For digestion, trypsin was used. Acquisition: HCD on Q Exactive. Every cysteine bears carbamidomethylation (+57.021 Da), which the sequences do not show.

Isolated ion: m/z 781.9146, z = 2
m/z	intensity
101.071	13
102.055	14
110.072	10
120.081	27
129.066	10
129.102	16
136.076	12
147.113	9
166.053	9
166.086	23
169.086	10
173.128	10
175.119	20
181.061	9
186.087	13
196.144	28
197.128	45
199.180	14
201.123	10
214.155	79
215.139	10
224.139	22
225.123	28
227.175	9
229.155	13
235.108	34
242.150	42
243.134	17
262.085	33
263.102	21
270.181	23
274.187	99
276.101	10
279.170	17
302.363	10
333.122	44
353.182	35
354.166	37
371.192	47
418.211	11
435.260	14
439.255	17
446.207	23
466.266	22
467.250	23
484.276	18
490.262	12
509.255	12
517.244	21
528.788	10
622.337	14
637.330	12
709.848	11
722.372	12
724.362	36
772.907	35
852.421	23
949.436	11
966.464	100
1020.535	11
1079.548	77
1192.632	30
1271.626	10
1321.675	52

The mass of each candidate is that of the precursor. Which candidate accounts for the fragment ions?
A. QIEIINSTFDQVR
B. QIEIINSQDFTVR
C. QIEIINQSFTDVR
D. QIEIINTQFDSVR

C, sequence QIEIINQSFTDVR. Number of matched b and y ions: 10 for A, 11 for B, 13 for C and 10 for D.

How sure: 99%
Peaks accounted for: 966.464 [y8]; 274.187 [y2]; 214.155 [a2]; 1079.548 [y9]; 1321.675 [y11]; 371.192 [b3]; 242.150 [b2]; 354.166 [b3-NH3]; 724.362 [y6]; 353.182 [b3-H2O]; 772.907 [precursor-H2O++]; 235.108 [int. SF]; 1192.632 [y10]; 225.123 [b2-NH3]; 120.081 [immonium F]; 852.421 [y7]; 467.250 [b4-NH3]; 466.266 [b4-H2O]; 224.139 [b2-H2O]; 175.119 [y1]; 484.276 [b4]; 243.134 [int. IE]; 102.055 [immonium E]; 199.180 [int. II-CO]; 101.071 [a1]; 490.262 [y4]; 637.330 [y5]; 949.436 [y8-NH3]; 1271.626 [b11-H2O]; 215.139 [int. IE-CO]; 227.175 [int. II]